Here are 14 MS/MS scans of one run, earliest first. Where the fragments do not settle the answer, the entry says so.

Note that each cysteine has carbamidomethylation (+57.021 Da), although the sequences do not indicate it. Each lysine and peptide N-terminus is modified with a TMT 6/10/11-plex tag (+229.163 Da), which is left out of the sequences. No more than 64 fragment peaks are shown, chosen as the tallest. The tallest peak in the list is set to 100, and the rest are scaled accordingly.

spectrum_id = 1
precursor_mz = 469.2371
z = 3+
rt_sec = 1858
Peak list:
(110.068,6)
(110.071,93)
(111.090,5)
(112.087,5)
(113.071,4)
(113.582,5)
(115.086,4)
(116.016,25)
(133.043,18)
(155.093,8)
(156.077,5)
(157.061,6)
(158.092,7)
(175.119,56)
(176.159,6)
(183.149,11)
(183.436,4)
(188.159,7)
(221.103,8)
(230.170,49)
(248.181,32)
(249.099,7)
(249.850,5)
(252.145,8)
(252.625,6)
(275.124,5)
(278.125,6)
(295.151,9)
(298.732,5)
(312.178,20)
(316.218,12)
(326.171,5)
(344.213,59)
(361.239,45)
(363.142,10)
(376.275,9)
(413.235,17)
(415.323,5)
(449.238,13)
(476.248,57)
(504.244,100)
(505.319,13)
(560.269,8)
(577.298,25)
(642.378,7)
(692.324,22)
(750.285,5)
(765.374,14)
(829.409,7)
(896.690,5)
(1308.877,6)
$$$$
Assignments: 175.119 y1, 312.178 y2, 449.238 y3, 577.298 y4, 692.324 y5, 344.213 b1, 504.244 b2, 829.409 b5, 158.092 y1-NH3, 295.151 y2-NH3, 560.269 y4-NH3, 316.218 a1, 476.248 a2, 275.124 internal HH, 326.171 internal PID, 110.071 immonium H, 112.087 immonium R-NH3, 133.043 immonium C(cam), 230.170 cleaved tag
Candidate sequences:
  NCPIDQHHR	high, 99%
Elemental formula: C55[13C]4H93N20[15N]O17S; Intensity explained: 65%; Cleavages seen: 7 of 8; Order not shown by the fragments: P3-I4

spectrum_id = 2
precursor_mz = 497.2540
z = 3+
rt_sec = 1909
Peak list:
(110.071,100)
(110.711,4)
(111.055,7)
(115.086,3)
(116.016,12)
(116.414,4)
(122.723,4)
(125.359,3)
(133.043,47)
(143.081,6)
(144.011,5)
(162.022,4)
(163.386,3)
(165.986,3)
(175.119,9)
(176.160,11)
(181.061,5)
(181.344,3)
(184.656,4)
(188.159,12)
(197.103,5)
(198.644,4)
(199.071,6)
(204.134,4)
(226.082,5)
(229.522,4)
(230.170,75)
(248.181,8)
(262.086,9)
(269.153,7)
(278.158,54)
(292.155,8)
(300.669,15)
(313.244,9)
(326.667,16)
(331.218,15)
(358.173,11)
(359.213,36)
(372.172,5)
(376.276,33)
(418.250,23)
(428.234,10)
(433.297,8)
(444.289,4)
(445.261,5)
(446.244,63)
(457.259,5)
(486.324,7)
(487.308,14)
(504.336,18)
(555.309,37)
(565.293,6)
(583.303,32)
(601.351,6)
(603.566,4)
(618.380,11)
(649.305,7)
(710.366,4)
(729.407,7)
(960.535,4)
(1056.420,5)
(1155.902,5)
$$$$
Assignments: 376.276 y1, 504.336 y2, 618.380 y3, 359.213 b1, 446.244 b2, 583.303 b3, 292.155 b3^2+, 372.172 b4^2+, 486.324 y2-H2O, 487.308 y2-NH3, 601.351 y3-NH3, 729.407 y4-H2O, 428.234 b2-H2O, 565.293 b3-H2O, 331.218 a1, 418.250 a2, 555.309 a3, 110.071 immonium H, 133.043 immonium C(cam), 230.170 cleaved tag
Candidate sequences:
  ESHCENQK	high, 99%
Elemental formula: C55[13C]8H102N16[15N]2O21S; Intensity explained: 64%; Cleavages seen: 7 of 7; Order not shown by the fragments: none

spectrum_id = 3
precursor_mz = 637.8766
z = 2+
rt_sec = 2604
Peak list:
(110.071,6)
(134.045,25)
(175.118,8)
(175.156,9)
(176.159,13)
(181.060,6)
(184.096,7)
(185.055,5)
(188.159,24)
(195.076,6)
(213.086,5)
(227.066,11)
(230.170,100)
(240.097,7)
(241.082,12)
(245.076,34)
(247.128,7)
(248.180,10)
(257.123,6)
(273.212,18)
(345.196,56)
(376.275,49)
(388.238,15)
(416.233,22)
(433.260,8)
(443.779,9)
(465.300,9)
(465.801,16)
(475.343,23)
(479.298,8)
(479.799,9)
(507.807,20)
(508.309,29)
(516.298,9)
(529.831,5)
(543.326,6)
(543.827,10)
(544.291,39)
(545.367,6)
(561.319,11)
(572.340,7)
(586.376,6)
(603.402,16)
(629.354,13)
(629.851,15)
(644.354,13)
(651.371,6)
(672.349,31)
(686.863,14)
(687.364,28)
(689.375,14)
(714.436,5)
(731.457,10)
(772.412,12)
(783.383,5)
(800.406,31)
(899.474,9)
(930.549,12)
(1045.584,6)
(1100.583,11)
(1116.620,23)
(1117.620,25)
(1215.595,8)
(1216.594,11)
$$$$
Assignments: 376.275 y1, 475.343 y2, 603.402 y3, 731.457 y4, 930.549 y6, 345.196 b1, 416.233 b2, 544.291 b3, 672.349 b4, 800.406 b5, 899.474 b6, 586.376 y3-NH3, 714.436 y4-NH3, 783.383 b5-NH3, 388.238 a2, 516.298 a3, 644.354 a4, 772.412 a5, 230.170 cleaved tag
Candidate sequences:
  DAQQQVK	high, 99%
Elemental formula: C49[13C]8H97N13[15N]2O17; Intensity explained: 46%; Cleavages seen: 6 of 6; Order not shown by the fragments: none

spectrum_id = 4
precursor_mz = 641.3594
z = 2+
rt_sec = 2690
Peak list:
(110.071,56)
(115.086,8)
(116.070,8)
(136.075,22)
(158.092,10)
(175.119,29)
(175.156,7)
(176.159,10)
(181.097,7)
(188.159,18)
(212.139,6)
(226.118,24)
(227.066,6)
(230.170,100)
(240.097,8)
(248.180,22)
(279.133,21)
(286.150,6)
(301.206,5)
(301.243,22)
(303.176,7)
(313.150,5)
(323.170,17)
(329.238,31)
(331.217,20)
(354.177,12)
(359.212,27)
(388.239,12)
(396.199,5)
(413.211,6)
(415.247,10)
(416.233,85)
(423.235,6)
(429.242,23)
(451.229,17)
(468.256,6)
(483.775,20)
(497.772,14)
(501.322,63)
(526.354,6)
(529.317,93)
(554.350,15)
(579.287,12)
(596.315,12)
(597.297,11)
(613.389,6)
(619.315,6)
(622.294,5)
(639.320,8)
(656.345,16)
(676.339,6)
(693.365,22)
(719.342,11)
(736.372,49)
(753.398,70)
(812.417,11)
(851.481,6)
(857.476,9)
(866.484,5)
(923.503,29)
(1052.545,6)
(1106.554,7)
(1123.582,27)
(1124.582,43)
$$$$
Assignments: 175.119 y1, 303.176 y2, 656.345 y5, 753.398 y6, 866.484 y7, 923.503 y8, 359.212 b1, 416.233 b2, 529.317 b3, 851.481 b6, 158.092 y1-NH3, 286.150 y2-NH3, 639.320 y5-NH3, 736.372 y6-NH3, 331.217 a1, 388.239 a2, 501.322 a3, 226.118 internal PQ, 323.170 internal PPQ, 354.177 internal PQQ, 451.229 internal PPQQ, 579.287 internal PPQQQ, 230.170 cleaved tag
Candidate sequences:
  EGIPPQQQR	high, 99%
Elemental formula: C52[13C]4H93N16[15N]O17; Intensity explained: 56%; Cleavages seen: 7 of 8; Order not shown by the fragments: P5-Q6

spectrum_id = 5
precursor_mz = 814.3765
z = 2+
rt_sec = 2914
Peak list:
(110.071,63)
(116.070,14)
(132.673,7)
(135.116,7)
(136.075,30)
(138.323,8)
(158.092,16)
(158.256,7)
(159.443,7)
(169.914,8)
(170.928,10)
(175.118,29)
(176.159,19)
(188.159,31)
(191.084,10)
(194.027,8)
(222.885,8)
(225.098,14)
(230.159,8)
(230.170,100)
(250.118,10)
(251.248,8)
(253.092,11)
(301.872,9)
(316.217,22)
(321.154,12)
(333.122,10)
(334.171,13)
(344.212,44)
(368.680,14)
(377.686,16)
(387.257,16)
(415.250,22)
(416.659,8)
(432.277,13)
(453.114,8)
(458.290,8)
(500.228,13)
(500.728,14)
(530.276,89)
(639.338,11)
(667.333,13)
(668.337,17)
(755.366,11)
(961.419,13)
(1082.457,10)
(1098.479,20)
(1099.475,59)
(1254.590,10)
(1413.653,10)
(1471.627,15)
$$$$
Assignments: 175.118 y1, 961.419 y7, 1098.479 y8, 344.212 b1, 415.250 b2, 530.276 b3, 667.333 b4, 377.686 b5^2+, 500.228 b7^2+, 158.092 y1-NH3, 321.154 y2-NH3, 368.680 b5-H2O^2+, 316.217 a1, 387.257 a2, 639.338 a4, 225.098 internal HS, 253.092 internal DH, 333.122 internal SMN, 110.071 immonium H, 136.075 immonium Y, 230.170 cleaved tag, 500.728 b7^2+ 13C
Candidate sequences:
  NADHSMNYQYR	high, 99%
Elemental formula: C66[13C]4H103N20[15N]O22S; Intensity explained: 62%; Cleavages seen: 7 of 10; Order not shown by the fragments: M6-N7, Y8-Y10

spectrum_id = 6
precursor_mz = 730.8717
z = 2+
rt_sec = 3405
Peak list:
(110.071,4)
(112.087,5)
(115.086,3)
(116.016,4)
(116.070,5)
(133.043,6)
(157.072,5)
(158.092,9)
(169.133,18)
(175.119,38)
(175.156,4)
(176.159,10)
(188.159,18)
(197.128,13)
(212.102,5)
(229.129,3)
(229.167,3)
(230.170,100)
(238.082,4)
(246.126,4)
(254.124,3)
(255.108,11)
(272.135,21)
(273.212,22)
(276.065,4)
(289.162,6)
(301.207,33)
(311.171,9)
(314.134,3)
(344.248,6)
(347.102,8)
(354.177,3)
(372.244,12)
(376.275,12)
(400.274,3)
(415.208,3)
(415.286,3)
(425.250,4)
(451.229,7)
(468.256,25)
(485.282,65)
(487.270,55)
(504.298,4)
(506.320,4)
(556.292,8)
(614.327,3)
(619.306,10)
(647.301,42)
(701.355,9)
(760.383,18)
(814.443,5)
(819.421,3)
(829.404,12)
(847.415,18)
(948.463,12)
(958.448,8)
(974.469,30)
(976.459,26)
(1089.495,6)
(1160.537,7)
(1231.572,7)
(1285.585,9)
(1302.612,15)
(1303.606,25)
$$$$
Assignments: 175.119 y1, 289.162 y2, 485.282 y4, 614.327 y5, 701.355 y6, 814.443 y7, 974.469 y8, 1089.495 y9, 1160.537 y10, 301.207 b1, 372.244 b2, 487.270 b3, 647.301 b4, 760.383 b5, 847.415 b6, 976.459 b7, 158.092 y1-NH3, 272.135 y2-NH3, 468.256 y4-NH3, 829.404 b6-H2O, 958.448 b7-H2O, 273.212 a1, 344.248 a2, 619.306 a4, 819.421 a6, 948.463 a7, 169.133 internal PV-CO, 197.128 internal PV, 276.065 internal DC, 311.171 internal PVN, 314.134 internal SEP, 347.102 internal ADC, 112.087 immonium R-NH3, 133.043 immonium C(cam), 230.170 cleaved tag
Candidate sequences:
  AADCISEPVNR	high, 99%
Elemental formula: C57[13C]4H102N17[15N]O21S; Intensity explained: 77%; Cleavages seen: 9 of 10; Order not shown by the fragments: P8-V9

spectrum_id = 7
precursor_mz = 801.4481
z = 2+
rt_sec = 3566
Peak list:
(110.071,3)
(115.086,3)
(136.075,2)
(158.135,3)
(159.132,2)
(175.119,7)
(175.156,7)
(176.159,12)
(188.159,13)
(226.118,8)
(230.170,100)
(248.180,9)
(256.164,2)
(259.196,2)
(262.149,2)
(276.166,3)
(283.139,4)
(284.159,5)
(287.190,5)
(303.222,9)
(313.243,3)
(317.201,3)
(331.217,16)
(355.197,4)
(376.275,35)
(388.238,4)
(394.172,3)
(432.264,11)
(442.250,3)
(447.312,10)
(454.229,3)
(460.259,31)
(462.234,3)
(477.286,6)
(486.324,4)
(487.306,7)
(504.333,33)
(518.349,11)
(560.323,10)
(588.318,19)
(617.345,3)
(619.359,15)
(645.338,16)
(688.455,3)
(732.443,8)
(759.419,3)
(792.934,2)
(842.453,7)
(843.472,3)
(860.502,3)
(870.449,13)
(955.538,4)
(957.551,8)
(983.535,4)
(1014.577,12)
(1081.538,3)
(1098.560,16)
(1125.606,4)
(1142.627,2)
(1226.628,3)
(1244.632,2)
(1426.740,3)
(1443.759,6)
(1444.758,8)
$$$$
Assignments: 376.275 y1, 504.333 y2, 619.359 y3, 732.443 y4, 860.502 y5, 957.551 y6, 1014.577 y7, 1142.627 y8, 331.217 b1, 460.259 b2, 588.318 b3, 645.338 b4, 870.449 b6, 983.535 b7, 1098.560 b8, 1226.628 b9, 486.324 y2-H2O, 487.306 y2-NH3, 843.472 y5-NH3, 1125.606 y8-NH3, 442.250 b2-H2O, 1081.538 b8-NH3, 303.222 a1, 432.264 a2, 560.323 a3, 617.345 a4, 842.453 a6, 955.538 a7, 792.934 p-NH3^2+, 226.118 internal PQ, 283.139 internal QGP, 454.229 internal PQID, 230.170 cleaved tag
Candidate sequences:
  TEQGPQIDQK	high, 99%
Elemental formula: C63[13C]8H118N16[15N]2O23; Intensity explained: 73%; Cleavages seen: 9 of 9; Order not shown by the fragments: none

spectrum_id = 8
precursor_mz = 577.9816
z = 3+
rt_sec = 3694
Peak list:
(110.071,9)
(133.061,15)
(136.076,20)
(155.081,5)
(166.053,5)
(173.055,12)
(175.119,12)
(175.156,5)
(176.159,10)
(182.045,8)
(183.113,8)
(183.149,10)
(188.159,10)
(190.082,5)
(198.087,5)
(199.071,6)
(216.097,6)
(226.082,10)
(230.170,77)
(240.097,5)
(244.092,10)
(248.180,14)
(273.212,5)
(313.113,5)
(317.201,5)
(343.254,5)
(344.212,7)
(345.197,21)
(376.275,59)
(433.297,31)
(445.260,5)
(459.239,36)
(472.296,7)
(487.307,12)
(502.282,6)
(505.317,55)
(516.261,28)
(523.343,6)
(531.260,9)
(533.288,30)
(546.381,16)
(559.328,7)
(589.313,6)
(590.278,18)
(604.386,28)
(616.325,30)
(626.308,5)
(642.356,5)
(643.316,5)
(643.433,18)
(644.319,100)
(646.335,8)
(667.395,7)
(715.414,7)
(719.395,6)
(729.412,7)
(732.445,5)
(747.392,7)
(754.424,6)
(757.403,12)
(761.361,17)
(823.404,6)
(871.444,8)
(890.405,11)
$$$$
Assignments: 376.275 y1, 505.317 y2, 604.386 y3, 732.445 y4, 344.212 b2, 459.239 b3, 516.261 b4, 644.319 b5, 757.403 b6, 871.444 b7, 487.307 y2-H2O, 715.414 y4-NH3, 626.308 b5-H2O, 616.325 a5, 729.412 a6, 230.170 cleaved tag
Candidate sequences:
  GGDGQINEQVEK	high, 99%
Elemental formula: C67[13C]8H124N18[15N]2O26; Intensity explained: 51%; Cleavages seen: 10 of 11; Order not shown by the fragments: G1-G2

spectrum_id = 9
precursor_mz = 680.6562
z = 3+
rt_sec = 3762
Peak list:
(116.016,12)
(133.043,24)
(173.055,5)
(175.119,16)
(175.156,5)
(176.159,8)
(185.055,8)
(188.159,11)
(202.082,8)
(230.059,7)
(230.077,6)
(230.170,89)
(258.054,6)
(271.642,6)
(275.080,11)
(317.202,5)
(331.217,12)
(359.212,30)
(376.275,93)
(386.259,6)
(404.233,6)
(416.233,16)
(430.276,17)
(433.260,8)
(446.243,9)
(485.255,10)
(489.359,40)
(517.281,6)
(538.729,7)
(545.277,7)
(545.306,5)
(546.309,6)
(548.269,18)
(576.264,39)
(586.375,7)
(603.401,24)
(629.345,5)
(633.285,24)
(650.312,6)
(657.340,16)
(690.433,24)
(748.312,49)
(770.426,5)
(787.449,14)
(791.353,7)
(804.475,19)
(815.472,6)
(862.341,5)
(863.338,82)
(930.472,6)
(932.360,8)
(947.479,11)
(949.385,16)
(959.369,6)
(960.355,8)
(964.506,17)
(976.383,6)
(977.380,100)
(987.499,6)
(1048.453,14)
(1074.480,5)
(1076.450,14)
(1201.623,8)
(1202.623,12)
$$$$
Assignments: 376.275 y1, 489.359 y2, 603.401 y3, 690.433 y4, 804.475 y5, 964.506 y6, 359.212 b1, 416.233 b2, 576.264 b3, 633.285 b4, 748.312 b5, 863.338 b6, 977.380 b7, 1076.450 b8, 586.375 y3-NH3, 787.449 y5-NH3, 947.479 y6-NH3, 959.369 b7-H2O, 960.355 b7-NH3, 331.217 a1, 548.269 a3, 949.385 a7, 1048.453 a8, 173.055 internal GD, 202.082 internal NS, 230.077 internal DN, 275.080 internal CN, 133.043 immonium C(cam), 230.170 cleaved tag
Candidate sequences:
  EGCGDDNVCNSNLK	high, 99%
Elemental formula: C75[13C]8H136N22[15N]2O31S2; Intensity explained: 75%; Cleavages seen: 13 of 13; Order not shown by the fragments: none

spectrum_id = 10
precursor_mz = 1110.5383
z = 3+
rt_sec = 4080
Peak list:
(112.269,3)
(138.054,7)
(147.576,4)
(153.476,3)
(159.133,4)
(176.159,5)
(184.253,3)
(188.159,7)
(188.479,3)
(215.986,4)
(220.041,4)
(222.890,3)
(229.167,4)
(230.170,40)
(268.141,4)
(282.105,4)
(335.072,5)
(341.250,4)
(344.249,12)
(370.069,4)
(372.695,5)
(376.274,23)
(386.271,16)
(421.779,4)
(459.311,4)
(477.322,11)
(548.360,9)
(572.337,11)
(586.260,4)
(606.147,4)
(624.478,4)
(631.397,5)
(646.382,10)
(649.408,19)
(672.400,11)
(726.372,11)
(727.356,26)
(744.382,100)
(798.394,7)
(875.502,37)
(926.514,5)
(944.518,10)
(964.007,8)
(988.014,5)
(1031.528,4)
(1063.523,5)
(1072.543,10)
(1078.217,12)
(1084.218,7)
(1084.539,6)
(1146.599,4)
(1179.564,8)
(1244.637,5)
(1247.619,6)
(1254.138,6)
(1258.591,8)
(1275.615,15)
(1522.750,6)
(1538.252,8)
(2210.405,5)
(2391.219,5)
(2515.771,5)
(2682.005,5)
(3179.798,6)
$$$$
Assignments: 376.274 y1, 477.322 y2, 548.360 y3, 649.408 y4, 875.502 y6, 386.271 b1, 572.337 b3, 744.382 b5, 372.695 b5^2+, 1275.615 b10, 459.311 y2-H2O, 631.397 y4-H2O, 944.518 y7-H3PO4, 1244.637 y22-H3PO4^2+, 726.372 b5-H2O, 727.356 b5-NH3, 798.394 b6-NH3, 1258.591 b10-NH3, 1247.619 a10, 230.170 cleaved tag
Candidate sequences:
  RGEGDAPFSEPGTTSTQRPSS[Phospho]PETATK	low, 55%
  RGEGDAPFSEPGTTS[Phospho]TQRPSSPETATK	very low, 10%
  RGEGDAPFSEPGT[Phospho]TSTQRPSSPETATK	very low, 5%
  RGEGDAPFSEPGTT[Phospho]STQRPSSPETATK	very low, 5%
The doubt is over which residue is modified.

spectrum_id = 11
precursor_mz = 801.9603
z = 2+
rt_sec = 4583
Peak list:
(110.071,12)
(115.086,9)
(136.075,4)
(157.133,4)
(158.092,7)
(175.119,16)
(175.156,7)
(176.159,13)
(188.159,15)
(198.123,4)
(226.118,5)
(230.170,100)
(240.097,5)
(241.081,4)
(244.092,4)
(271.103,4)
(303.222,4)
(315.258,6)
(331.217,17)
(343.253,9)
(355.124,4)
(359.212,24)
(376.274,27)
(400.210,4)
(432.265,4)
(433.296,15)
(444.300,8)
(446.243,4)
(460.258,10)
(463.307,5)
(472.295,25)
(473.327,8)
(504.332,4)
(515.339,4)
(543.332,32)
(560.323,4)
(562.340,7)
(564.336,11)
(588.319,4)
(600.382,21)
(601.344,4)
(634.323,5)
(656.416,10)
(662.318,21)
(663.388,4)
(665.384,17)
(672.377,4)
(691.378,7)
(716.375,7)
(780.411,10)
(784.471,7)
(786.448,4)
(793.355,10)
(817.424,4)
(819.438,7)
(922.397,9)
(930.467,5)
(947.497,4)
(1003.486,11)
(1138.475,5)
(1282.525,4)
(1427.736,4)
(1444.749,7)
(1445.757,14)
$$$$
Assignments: 376.274 y1, 433.296 y2, 562.340 y3, 691.378 y4, 819.438 y5, 947.497 y6, 359.212 b1, 472.295 b2, 543.332 b3, 656.416 b4, 784.471 b5, 930.467 y6-NH3, 331.217 a1, 444.300 a2, 515.339 a3, 230.170 cleaved tag
Candidate sequences:
  ELALQQEEGK	high, 99%
Elemental formula: C64[13C]8H121N15[15N]2O23; Intensity explained: 45%; Cleavages seen: 9 of 9; Order not shown by the fragments: none

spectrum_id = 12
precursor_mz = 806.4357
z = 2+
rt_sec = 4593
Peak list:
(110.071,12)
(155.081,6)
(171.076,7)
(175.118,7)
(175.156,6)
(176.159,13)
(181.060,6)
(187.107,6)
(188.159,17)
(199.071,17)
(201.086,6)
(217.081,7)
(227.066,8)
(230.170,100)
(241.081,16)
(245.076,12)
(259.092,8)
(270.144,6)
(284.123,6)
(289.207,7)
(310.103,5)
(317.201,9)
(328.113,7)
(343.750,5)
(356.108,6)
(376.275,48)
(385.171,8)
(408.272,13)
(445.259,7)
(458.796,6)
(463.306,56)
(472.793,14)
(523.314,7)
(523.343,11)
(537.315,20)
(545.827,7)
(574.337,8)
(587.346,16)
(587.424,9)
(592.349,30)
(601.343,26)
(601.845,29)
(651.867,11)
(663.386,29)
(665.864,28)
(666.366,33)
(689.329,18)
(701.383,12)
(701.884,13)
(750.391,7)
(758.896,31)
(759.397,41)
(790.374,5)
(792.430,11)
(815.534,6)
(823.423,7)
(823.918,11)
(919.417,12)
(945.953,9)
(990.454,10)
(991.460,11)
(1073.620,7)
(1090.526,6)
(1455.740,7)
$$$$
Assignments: 376.275 y1, 523.343 y2, 317.201 b1, 445.259 b2, 689.329 b4, 790.374 b5, 919.417 b6, 990.454 b7, 289.207 a1, 230.170 cleaved tag, 991.460 b7 13C
Candidate sequences:
  SQEDTEAVFK	fairly high, 90%
Elemental formula: C65[13C]8H116N14[15N]2O24; Intensity explained: 25%; Cleavages seen: 8 of 9; Order not shown by the fragments: E3-D4

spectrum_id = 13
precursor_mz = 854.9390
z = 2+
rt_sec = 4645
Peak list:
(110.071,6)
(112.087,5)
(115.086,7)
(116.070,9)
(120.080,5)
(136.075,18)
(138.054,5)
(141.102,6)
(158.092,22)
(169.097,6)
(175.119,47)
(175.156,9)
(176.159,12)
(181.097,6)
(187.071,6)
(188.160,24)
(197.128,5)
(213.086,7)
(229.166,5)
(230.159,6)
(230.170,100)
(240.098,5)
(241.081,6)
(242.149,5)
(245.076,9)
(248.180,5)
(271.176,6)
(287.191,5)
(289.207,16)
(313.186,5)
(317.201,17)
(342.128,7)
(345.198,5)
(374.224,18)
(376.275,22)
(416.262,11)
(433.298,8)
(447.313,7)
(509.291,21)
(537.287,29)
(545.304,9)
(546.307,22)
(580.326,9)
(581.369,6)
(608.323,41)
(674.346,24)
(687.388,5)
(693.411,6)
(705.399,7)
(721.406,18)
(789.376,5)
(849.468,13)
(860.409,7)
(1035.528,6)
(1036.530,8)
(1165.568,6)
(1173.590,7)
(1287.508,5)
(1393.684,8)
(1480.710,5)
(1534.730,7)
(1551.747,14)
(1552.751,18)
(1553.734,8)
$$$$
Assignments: 175.119 y1, 416.262 y3, 545.304 y4, 674.346 y5, 789.376 y6, 860.409 y7, 317.201 b1, 374.224 b2, 537.287 b3, 608.323 b4, 721.406 b5, 849.468 b6, 1035.528 b8, 158.092 y1-NH3, 271.176 y2-NH3, 289.207 a1, 509.291 a3, 580.326 a4, 693.411 a5, 187.071 internal AD, 242.149 internal IQ, 245.076 internal DE, 313.186 internal AIQ, 112.087 immonium R-NH3, 136.075 immonium Y, 230.170 cleaved tag
Candidate sequences:
  SGYAIQADEEQLR	high, 99%
Elemental formula: C70[13C]4H118N19[15N]O26; Intensity explained: 60%; Cleavages seen: 11 of 12; Order not shown by the fragments: Q11-L12

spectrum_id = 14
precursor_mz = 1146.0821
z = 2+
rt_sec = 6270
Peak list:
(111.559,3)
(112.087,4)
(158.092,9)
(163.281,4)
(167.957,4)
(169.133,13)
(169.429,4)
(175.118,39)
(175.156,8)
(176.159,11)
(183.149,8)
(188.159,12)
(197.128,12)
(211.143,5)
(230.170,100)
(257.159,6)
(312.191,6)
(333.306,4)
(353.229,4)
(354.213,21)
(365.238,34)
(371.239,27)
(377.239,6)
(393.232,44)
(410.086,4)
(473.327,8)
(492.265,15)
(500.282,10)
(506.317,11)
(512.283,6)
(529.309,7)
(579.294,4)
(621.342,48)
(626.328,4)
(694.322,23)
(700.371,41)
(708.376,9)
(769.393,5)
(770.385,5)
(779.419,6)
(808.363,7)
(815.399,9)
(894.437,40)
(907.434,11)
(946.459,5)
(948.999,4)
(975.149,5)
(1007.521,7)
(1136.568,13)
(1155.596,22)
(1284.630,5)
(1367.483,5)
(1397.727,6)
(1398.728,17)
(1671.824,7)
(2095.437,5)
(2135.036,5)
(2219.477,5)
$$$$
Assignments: 175.118 y1, 371.239 y3, 500.282 y4, 1155.596 y10, 1284.630 y11, 1397.727 y12, 393.232 b1, 506.317 b2, 621.342 b3, 708.376 b4, 779.419 b5, 894.437 b6, 1007.521 b7, 1136.568 b8, 158.092 y1-NH3, 257.159 y2-NH3, 353.229 y3-H2O, 354.213 y3-NH3, 365.238 a1, 169.133 internal PV-CO, 183.149 internal PI-CO, 197.128 internal PV, 211.143 internal PI, 312.191 internal PIT, 112.087 immonium R-NH3, 230.170 cleaved tag
Candidate sequences:
  YIDSADLEPITSQEEPVR	high, 99%
Elemental formula: C97[13C]4H160N23[15N]O36; Intensity explained: 66%; Cleavages seen: 11 of 17; Order not shown by the fragments: P9-E14, P16-V17

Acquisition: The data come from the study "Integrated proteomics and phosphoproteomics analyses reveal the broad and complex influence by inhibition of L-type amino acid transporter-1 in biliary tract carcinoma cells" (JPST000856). This sample is of Homo sapiens origin. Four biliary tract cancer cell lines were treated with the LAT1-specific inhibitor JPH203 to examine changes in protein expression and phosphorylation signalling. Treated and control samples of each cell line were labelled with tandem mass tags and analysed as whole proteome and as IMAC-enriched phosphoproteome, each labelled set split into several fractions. Sample details: strain: KKU-213; material: biliary tract cancer cells; extract: whole proteome. The peptides come from proteins digested with trypsin. Mass spectrometer used: Q Exactive.